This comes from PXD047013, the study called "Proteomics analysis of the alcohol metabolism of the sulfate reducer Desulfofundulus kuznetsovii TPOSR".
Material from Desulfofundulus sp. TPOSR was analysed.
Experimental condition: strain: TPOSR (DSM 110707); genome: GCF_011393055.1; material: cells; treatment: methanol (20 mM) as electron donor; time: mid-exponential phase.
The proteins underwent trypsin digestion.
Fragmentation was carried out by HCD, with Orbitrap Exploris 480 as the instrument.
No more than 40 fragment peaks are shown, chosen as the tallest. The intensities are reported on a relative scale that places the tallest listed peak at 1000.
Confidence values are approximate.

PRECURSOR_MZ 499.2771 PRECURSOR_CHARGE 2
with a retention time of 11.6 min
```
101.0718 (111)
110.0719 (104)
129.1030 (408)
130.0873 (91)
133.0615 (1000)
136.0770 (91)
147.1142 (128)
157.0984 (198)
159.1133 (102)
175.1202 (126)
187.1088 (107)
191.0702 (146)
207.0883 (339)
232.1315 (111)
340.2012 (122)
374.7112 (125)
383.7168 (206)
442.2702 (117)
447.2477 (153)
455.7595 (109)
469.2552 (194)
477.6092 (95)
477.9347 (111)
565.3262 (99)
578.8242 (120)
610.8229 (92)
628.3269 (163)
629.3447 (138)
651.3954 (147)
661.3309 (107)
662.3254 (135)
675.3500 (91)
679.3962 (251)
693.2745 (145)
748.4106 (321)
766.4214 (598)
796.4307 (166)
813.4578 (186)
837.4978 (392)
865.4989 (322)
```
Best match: SPQRPISVN [0.99]
PTMs: none
Precursor mass error: +4.4 ppm
Protein: Tungsten cofactor oxidoreducase radical SAM maturase (SAMN02745219_02400, A0A1M6IQS3)
Peptide ends: one end was not made by the enzyme
Matched peaks: 101.07: imm. Q, 133.06: y1, 157.10: a2, 159.11: int. SV-CO, 187.11: int. SV, 232.13: y2, 340.20: b6 2+, 374.71: b7-H2O 2+, 383.72: b7 2+, 447.25: y8-NH3 2+, 455.76: y8 2+, 469.26: b4, 651.40: a6, 679.40: b6, 748.41: b7-H2O, 766.42: b7, 796.43: y7-NH3, 813.46: y7, 837.50: a8, 865.50: b8